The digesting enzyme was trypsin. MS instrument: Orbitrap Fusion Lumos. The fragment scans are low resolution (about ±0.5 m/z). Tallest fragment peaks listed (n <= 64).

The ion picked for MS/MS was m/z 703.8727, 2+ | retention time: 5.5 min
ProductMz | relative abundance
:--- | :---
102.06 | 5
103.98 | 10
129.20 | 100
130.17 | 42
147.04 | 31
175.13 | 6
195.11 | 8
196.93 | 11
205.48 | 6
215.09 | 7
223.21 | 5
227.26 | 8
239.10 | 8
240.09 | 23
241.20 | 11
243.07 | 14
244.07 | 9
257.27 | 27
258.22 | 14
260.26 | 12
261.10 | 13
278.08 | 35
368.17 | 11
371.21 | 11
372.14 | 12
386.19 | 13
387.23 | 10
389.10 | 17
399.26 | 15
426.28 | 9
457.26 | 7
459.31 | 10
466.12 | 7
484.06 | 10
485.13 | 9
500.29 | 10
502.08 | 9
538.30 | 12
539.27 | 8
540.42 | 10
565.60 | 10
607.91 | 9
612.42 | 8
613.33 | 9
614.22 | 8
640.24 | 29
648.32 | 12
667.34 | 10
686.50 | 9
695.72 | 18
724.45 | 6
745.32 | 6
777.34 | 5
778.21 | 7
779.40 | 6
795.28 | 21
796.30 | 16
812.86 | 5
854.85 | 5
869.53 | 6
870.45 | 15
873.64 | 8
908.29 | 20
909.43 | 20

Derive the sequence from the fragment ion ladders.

The 2+ precursor at m/z 703.8727 corresponds to a neutral mass of 1405.731 Da.

Starting from water plus a proton (19.018), the y series reads from the C-terminus:
y1 147.04: +128.02 = K/Q
y2 278.08: +131.04 = M
y4 538.30: +260.22 = a gap (could be E + M, or F + L/I, or L/I + M(+15.99), or P + Y, in either order)
y6 795.28: +256.98 = a gap (could be A + W, or C(+57.02) + P, or E + K/Q, or R + T, in either order)
y7 908.29: +113.01 = L/I
From: last y ion; to: whole peptide (MH+); difference: 498.45 = a gap that this step does not resolve

b ladder, starting at 1.007 for a proton, read from the N-terminus:
b2 257.27: +256.26 = a gap consistent with K/Q + K/Q
b3 386.19: +128.92 = E
b5 612.42: +226.23 = a gap (could be E + P, or L/I + L/I, in either order)
b7 869.53: +257.11 = a gap (could be A + W, or C(+57.02) + P, or E + K/Q, or R + T, in either order)

Between the cleavages of b 386.19 and y 908.29, by the precursor mass: 113.27 = L/I

So far the sequence reads {256.26}ELL{257.11}{260.22}M(K/Q), with masses in place of the unread parts. Leu and Ile weigh the same, so both are written L.

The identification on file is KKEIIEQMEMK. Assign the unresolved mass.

256.26: KK, 256.190 by calculation
257.11: EQ, 257.101 by calculation
260.22: ME, 260.083 by calculation
Whole peptide: calculated 1405.731 Da, measured 1405.731.

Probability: 99%
Peak identities: 103.98 [immonium M], 129.20 [y1-H2O or b2(2+)], 147.04 [y1], 239.10 [b2-H2O], 240.09 [b2-NH3], 257.27 [b2], 261.10 [y2-NH3], 278.08 [y2], 368.17 [b3-H2O], 386.19 [b3], 389.10 [y3-H2O or y6-H2O(2+)], 538.30 [y4], 612.42 [b5], 724.45 [b6-NH3], 777.34 [y6-H2O], 778.21 [y6-NH3], 795.28 [y6], 869.53 [b7], 908.29 [y7]